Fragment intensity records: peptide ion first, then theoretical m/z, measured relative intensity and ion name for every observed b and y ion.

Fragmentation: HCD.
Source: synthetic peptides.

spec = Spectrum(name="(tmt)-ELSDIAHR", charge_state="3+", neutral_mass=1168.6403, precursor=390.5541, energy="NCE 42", ms2=[(156.593, 1200, "y2++"), (175.119, 9102, "y1"), (192.111, 300, "y3++"), (312.178, 2400, "y2"), (359.213, 10000, "b1"), (383.215, 5098, "y3"), (472.297, 2800, "b2"), (496.299, 1100, "y4"), (559.329, 1500, "b3"), (611.326, 300, "y5"), (674.356, 4600, "b4")])

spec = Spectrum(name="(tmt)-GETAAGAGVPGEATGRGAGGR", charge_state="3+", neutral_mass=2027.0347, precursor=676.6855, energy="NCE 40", ms2=[(175.119, 1400, "y1"), (232.140, 100, "y2"), (287.192, 600, "b1"), (289.162, 300, "y3"), (315.675, 300, "y7++"), (360.199, 300, "y4"), (366.199, 300, "y8++"), (401.718, 2600, "y9++"), (416.234, 1700, "b2"), (417.220, 1801, "y5"), (466.239, 200, "y10++"), (494.750, 100, "y11++"), (517.282, 1600, "b3"), (543.276, 5298, "y12++"), (588.319, 3201, "b4"), (592.810, 300, "y13++"), (621.321, 500, "y14++"), (630.343, 200, "y7"), (656.839, 400, "y15++"), (659.356, 2100, "b5"), (685.350, 800, "y16++"), (716.378, 4900, "b6"), (720.869, 900, "y17++"), (731.391, 100, "y8"), (756.387, 800, "y18++"), (787.415, 2800, "b7"), (802.428, 500, "y9"), (806.418, 200, "b16++"), (806.911, 1400, "y19++"), (844.436, 10000, "b8"), (871.432, 500, "y20++"), (898.958, 100, "b19++"), (927.469, 1000, "b20++"), (931.470, 200, "y10"), (943.505, 2200, "b9"), (988.492, 200, "y11"), (1085.545, 2400, "y12"), (1226.621, 200, "b12"), (1241.635, 200, "y14"), (1369.693, 200, "y16"), (1440.730, 100, "y17")])

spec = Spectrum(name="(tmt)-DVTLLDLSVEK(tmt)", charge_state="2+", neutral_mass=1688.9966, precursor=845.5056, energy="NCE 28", ms2=[(345.197, 3799, "b1"), (376.276, 5098, "y1"), (444.266, 4199, "b2"), (505.318, 3401, "y2"), (545.313, 3401, "b3"), (604.387, 1801, "y3"), (658.397, 4500, "b4"), (691.419, 3201, "y4"), (771.481, 3799, "b5"), (804.503, 10000, "y5"), (886.508, 9800, "b6"), (919.530, 4299, "y6"), (999.592, 1400, "b7"), (1032.614, 2300, "y7"), (1086.624, 1400, "b8"), (1145.698, 1300, "y8"), (1185.693, 600, "b9"), (1246.746, 1801, "y9"), (1314.735, 900, "b10"), (1345.814, 800, "y10")])

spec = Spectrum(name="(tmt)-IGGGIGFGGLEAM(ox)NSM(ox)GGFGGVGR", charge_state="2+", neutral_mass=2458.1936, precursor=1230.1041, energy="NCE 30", ms2=[(175.119, 2000, "y1"), (232.140, 2600, "y2"), (331.209, 700, "y3"), (343.254, 10000, "b1"), (388.230, 1500, "y4"), (400.276, 2800, "b2"), (445.252, 2700, "y5"), (457.297, 2500, "b3"), (514.319, 3799, "b4"), (592.320, 800, "y6"), (627.403, 8101, "b5"), (649.342, 1200, "y7"), (684.424, 5000, "b6"), (706.363, 3101, "y8"), (831.493, 7100, "b7"), (888.514, 3601, "b8"), (940.431, 1200, "y10"), (945.536, 2600, "b9"), (973.448, 900, "y20++"), (1054.474, 1801, "y11"), (1058.620, 4900, "b10"), (1187.662, 9600, "b11"), (1258.699, 4500, "b12"), (1272.546, 2400, "y13"), (1405.735, 1200, "b13"), (1606.810, 1300, "b15"), (1628.716, 1899, "y17"), (1832.805, 2200, "y19")])

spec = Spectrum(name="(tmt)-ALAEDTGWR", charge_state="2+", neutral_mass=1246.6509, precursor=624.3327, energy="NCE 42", ms2=[(175.119, 8901, "y1"), (301.207, 7700, "b1"), (361.198, 700, "y2"), (414.291, 3899, "b2"), (418.220, 1000, "y3"), (485.328, 2600, "b3"), (519.267, 10000, "y4"), (614.371, 1801, "b4"), (634.294, 900, "y5"), (729.398, 3601, "b5"), (763.337, 200, "y6"), (830.446, 600, "b6"), (834.374, 700, "y7"), (887.467, 1200, "b7"), (947.458, 600, "y8")])

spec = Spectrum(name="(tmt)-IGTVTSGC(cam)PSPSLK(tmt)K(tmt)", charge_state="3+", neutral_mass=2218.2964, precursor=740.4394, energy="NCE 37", ms2=[(343.254, 6401, "b1"), (367.270, 700, "y2++"), (376.276, 6499, "y1"), (400.276, 2800, "b2"), (423.812, 1100, "y3++"), (467.328, 300, "y4++"), (501.323, 7798, "b3"), (515.855, 10000, "y5++"), (559.371, 1100, "y6++"), (600.392, 7300, "b4"), (607.897, 8599, "y7++"), (687.913, 1300, "y8++"), (701.440, 5000, "b5"), (716.423, 1100, "y9++"), (733.534, 3401, "y2"), (759.939, 1200, "y10++"), (788.472, 2700, "b6"), (810.463, 1801, "y11++"), (845.493, 4399, "b7"), (846.618, 800, "y3"), (859.997, 600, "y12++"), (910.521, 300, "y13++"), (922.521, 600, "b14++"), (933.650, 1600, "y4"), (939.032, 1300, "y14++"), (1005.524, 4700, "b8"), (1030.703, 6802, "y5"), (1102.576, 100, "b9"), (1117.734, 1600, "y6"), (1189.608, 1200, "b10"), (1214.787, 4199, "y7"), (1373.693, 200, "b12"), (1431.839, 600, "y9"), (1486.777, 200, "b13"), (1518.871, 400, "y10"), (1619.919, 500, "y11")])

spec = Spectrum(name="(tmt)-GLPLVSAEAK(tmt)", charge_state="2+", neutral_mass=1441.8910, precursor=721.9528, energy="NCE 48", ms2=[(287.192, 10000, "b1"), (376.276, 1899, "y1"), (400.276, 5801, "b2"), (447.313, 2100, "y2"), (497.328, 1000, "b3"), (576.355, 700, "y3"), (610.413, 2000, "b4"), (647.393, 700, "y4"), (709.481, 600, "b5"), (734.425, 1300, "y5"), (796.513, 400, "b6"), (833.493, 400, "y6"), (867.550, 100, "b7"), (946.577, 200, "y7"), (996.593, 200, "b8"), (1043.630, 300, "y8")])

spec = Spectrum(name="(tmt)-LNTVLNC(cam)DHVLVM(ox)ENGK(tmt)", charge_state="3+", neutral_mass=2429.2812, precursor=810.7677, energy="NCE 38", ms2=[(343.254, 1600, "b1"), (376.276, 1600, "y1"), (433.297, 2500, "y2"), (457.297, 1400, "b2"), (547.340, 2600, "y3"), (558.345, 4199, "b3"), (636.353, 100, "y9++"), (648.832, 7598, "b9++"), (657.413, 7202, "b4"), (676.383, 2400, "y4"), (698.366, 1600, "b10++"), (754.908, 700, "b11++"), (770.497, 4700, "b5"), (804.443, 300, "b12++"), (823.418, 700, "y5"), (884.540, 2800, "b6"), (922.487, 500, "y6"), (1035.571, 600, "y7"), (1044.571, 1200, "b7"), (1134.639, 100, "y8"), (1159.598, 10000, "b8"), (1296.657, 500, "b9")])

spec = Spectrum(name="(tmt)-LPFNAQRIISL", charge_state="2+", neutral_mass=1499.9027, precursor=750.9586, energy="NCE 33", ms2=[(343.254, 10000, "b1"), (528.811, 1000, "b7++"), (579.835, 500, "y10++"), (585.353, 1000, "b8++"), (641.895, 1500, "b9++"), (685.411, 1000, "b10++"), (1158.663, 6499, "y10")])

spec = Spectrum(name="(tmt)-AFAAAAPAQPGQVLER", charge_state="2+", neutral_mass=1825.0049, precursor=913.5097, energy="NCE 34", ms2=[(175.119, 2500, "y1"), (301.207, 5000, "b1"), (304.162, 300, "y2"), (417.246, 500, "y3"), (448.276, 4299, "b2"), (516.314, 300, "y4"), (519.313, 5098, "b3"), (547.801, 100, "y10++"), (590.350, 6401, "b4"), (644.373, 100, "y5"), (661.387, 7500, "b5"), (701.394, 300, "y6"), (732.424, 10000, "b6"), (763.410, 100, "y15++"), (798.447, 3401, "y7"), (900.514, 800, "b8"), (926.505, 600, "y8"), (997.543, 500, "y9"), (1028.573, 2200, "b9"), (1094.595, 7100, "y10"), (1165.632, 2600, "y11"), (1236.670, 2000, "y12"), (1307.707, 1500, "y13"), (1378.744, 1200, "y14"), (1525.812, 700, "y15")])

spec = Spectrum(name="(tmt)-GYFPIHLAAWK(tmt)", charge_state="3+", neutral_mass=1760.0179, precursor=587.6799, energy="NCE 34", ms2=[(376.276, 2900, "y1"), (450.255, 500, "b2"), (472.763, 10000, "b6++"), (477.790, 1600, "y6++"), (529.305, 3301, "b7++"), (562.355, 3799, "y2"), (564.824, 2800, "b8++"), (597.323, 3201, "b3"), (600.342, 1300, "b9++"), (633.392, 4299, "y3"), (694.376, 600, "b4"), (704.429, 6401, "y4"), (807.460, 7002, "b5"), (817.513, 2800, "y5"), (944.519, 200, "b6"), (954.572, 400, "y6")])

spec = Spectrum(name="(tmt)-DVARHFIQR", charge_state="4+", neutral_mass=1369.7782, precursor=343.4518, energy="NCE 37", ms2=[(175.119, 6602, "y1"), (208.634, 400, "y3++"), (303.178, 7998, "y2"), (336.206, 10000, "b4++"), (345.197, 9199, "b1"), (350.698, 400, "y5++"), (404.735, 2100, "b5++"), (416.262, 6699, "y3"), (444.266, 4299, "b2"), (464.267, 4399, "y7++"), (478.269, 400, "b6++"), (513.801, 200, "y8++"), (515.303, 4600, "b3"), (563.330, 2400, "y4"), (671.404, 3401, "b4"), (700.389, 900, "y5")])

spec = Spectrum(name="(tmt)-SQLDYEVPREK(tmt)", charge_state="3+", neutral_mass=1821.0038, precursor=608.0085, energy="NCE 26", ms2=[(429.274, 5000, "y5++"), (575.327, 10000, "y7++"), (673.372, 5000, "b4"), (965.478, 2500, "b6")])